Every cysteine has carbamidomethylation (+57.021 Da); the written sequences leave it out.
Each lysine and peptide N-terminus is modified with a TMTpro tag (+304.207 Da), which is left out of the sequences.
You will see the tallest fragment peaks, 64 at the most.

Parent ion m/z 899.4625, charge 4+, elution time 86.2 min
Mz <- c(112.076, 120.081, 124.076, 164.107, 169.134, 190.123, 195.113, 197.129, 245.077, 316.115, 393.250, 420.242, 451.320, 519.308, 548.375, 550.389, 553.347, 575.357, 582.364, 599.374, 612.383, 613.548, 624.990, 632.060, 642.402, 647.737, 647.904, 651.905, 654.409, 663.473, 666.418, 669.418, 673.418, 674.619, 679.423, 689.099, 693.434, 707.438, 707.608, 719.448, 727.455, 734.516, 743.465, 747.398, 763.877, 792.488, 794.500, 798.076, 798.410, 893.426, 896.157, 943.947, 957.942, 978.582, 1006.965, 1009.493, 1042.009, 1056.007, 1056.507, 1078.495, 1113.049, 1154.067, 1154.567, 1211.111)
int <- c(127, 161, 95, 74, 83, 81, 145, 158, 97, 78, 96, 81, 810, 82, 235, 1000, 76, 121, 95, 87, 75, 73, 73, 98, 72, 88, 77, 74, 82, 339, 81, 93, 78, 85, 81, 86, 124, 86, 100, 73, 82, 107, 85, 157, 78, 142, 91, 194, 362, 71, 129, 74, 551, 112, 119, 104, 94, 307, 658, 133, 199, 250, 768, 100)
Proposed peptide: DVNNFDQDFTREEPVLT(ph)LVDEAIVK (prob. 0.99)
Mods: phosphorylation on T17 | Cleavages seen: 12 of 24 | Organism: Homo sapiens | Precursor neutral mass: 3593.821 Da
Identified fragments: Imm-F at 120.081 | internal DEA at 316.115 | b1 at 420.242 | y1 at 451.320 | b2 at 519.308 | y2 at 550.389 | y3 at 663.473 | y4 at 734.516 | y11-H3PO4²⁺ at 743.465 | b4 at 747.398 | b12²⁺ at 893.426 | b13²⁺ at 957.942 | y6 at 978.582 | b6 at 1009.493 | b15²⁺ at 1056.007 | b15²⁺+i at 1056.507 | b17-H3PO4²⁺ at 1154.067

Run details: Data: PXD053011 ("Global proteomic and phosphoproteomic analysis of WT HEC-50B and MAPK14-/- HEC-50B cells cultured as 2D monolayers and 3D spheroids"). Species: Homo sapiens. The peptides result from digestion with trypsin. Precursors were fragmented using HCD; instrument: Orbitrap Exploris 480.